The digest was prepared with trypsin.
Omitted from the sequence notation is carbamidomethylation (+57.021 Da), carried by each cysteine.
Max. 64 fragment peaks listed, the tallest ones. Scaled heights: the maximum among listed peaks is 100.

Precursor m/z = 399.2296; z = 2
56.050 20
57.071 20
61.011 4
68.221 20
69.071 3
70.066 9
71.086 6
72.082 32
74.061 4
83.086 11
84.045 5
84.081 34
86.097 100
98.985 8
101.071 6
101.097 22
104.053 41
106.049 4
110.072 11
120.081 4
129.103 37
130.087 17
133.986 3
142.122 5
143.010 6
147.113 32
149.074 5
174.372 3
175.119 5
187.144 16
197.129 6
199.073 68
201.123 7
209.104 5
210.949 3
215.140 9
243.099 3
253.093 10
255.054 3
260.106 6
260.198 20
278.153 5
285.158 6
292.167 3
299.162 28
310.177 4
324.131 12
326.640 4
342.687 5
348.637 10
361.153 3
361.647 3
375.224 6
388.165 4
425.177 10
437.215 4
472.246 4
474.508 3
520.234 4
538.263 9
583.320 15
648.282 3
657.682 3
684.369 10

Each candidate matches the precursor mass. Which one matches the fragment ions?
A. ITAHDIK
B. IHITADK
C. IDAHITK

A fits best. b and y ions matched in the spectrum: 9 for A, 3 for B and 4 for C.

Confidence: firm, 99%
What each peak is: 74.061 -> immonium T, 84.081 -> immonium K-NH3, 86.097 -> immonium L/I, 110.072 -> immonium H, 129.103 -> y1-H2O, 130.087 -> y1-NH3, 147.113 -> y1, 187.144 -> a2, 197.129 -> b2-H2O, 215.140 -> b2, 260.198 -> y2, 292.167 -> y5 2+, 324.131 -> internal AHD, 342.687 -> y6 2+, 375.224 -> y3, 425.177 -> internal TAHD, 437.215 -> internal AHDI, 538.263 -> b5, 583.320 -> y5, 684.369 -> y6